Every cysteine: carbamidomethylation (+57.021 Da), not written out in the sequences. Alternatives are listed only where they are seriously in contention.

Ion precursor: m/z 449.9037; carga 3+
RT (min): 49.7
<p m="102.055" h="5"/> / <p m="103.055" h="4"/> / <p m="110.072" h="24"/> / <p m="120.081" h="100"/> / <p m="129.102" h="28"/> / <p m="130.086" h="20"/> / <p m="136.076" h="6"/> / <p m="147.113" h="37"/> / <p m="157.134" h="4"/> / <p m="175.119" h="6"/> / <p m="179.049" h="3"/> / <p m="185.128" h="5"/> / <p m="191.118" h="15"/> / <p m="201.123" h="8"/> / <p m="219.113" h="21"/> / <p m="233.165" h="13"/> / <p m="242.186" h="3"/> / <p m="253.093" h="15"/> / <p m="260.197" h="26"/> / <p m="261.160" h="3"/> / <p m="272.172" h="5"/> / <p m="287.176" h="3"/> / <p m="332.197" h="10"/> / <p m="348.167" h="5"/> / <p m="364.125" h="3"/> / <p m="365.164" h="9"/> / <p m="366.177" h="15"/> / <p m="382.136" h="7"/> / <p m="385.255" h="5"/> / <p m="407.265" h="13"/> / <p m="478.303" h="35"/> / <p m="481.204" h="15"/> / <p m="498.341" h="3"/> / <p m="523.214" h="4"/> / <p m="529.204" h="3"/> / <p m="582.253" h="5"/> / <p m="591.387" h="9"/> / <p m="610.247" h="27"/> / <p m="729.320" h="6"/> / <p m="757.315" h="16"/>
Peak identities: 147.113 [y1 +K] | 260.197 [y2 +I] | 407.265 [y3 +F] | 478.303 [y4 +A] | 591.387 [y5 +L] | 366.177 [b3 +DIH] | 481.204 [b4 +D] | 610.247 [b5 +E] | 757.315 [b6 +F] | 129.102 [y1-H2O] | 130.086 [y1-NH3] | 242.186 [y2-H2O] | 348.167 [b3-H2O] | 201.123 [a2] | 582.253 [a5] | 729.320 [a6] | 157.134 [LA-CO internal] | 185.128 [LA internal] | 191.118 [AF-CO internal] | 219.113 [AF internal] | 233.165 [FL-CO internal] | 253.093 [HD internal] | 261.160 [FL internal] | 332.197 [FLA internal] | 364.125 [HDE-H2O internal] | 382.136 [HDE internal] | 529.204 [HDEF internal] | 102.055 [immonium E] | 110.072 [immonium H] | 120.081 [immonium F]
Best candidate: DIHDEFLAFIK (0.99)
Mods: none | Precursor error: +1.6 ppm | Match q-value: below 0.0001 | Protein: DNA polymerase III subunit epsilon (dnaQ, B6EJV1) | Taxon: Aliivibrio salmonicida | Precursor neutral mass: 1346.689 Da

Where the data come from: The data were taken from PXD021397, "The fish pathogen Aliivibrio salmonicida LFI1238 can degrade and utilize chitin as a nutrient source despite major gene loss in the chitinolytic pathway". Source species: Aliivibrio salmonicida LFI1238. Recorded for this sample: strain: LFI1238; medium: minimal medium with 1% beta-chitin as sole carbon source; time: mid-exponential phase. Proteins were cut into peptides with trypsin. For these measurements the instrument was Q Exactive and fragmentation was done by HCD.